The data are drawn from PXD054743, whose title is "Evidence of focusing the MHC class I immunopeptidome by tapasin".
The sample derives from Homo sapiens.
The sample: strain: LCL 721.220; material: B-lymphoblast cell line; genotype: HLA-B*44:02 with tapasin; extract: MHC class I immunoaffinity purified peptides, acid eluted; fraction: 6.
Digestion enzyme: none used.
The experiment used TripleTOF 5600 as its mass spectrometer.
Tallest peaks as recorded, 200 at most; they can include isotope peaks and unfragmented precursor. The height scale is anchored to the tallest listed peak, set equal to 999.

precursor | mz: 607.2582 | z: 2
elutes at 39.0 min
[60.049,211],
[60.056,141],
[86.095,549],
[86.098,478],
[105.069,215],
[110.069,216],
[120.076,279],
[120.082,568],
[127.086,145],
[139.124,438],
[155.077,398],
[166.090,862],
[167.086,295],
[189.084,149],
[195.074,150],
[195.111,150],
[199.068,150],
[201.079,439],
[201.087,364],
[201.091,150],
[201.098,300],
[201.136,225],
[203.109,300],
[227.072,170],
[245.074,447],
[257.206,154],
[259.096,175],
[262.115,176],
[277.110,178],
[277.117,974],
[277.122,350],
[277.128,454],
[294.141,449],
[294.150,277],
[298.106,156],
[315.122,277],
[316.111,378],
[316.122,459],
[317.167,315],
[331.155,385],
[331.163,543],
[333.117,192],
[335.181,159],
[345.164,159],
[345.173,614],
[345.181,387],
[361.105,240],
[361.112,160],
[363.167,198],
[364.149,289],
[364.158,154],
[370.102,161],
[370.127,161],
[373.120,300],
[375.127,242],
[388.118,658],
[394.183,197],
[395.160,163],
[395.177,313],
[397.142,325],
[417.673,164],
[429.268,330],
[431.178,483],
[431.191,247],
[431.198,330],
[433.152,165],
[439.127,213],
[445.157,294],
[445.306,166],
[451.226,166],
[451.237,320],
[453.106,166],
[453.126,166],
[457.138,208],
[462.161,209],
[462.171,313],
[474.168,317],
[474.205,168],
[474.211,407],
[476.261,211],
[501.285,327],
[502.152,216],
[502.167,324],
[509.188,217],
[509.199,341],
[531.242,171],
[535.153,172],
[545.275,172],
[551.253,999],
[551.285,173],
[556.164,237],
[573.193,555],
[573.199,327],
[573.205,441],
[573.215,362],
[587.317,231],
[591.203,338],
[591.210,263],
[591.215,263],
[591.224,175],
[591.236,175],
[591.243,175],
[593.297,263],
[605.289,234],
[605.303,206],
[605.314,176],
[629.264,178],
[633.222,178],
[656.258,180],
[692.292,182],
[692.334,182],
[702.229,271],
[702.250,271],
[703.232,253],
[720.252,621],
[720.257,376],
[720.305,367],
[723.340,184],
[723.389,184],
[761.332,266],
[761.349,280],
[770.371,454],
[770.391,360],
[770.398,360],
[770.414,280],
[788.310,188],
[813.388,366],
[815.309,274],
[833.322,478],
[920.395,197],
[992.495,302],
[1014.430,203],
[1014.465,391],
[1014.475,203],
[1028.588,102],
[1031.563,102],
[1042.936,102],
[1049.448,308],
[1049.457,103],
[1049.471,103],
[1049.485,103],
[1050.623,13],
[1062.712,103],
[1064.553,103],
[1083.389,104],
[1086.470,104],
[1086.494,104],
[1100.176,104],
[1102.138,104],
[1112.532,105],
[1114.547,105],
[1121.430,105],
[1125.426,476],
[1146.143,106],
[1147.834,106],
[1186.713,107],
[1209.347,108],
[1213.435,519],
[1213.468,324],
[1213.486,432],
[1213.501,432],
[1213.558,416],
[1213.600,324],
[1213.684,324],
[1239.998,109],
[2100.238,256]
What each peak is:
294.14 y2
259.10 b2
591.21 b5
720.25 b6
833.32 b7
277.12 y2-NH3
363.17 y3-H2O
364.15 y3-NH3
605.29 y5-H2O
388.12 b3-H2O
502.17 b4-H2O
573.20 b5-H2O
702.25 b6-H2O
815.31 b7-H2O
1213.50 precursor
86.10 immonium L/I
120.08 immonium F
Possible sequences:
- EEM[Oxidation]NAEISQF (90%)
Molecular formula: C50H76N12O21S
Monoisotopic mass: 1212.4969 Da
Cleavages seen: 5 of 9
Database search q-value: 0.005
Species: Homo sapiens
Order not fixed by the main ion series: M3-A5, Q9-F10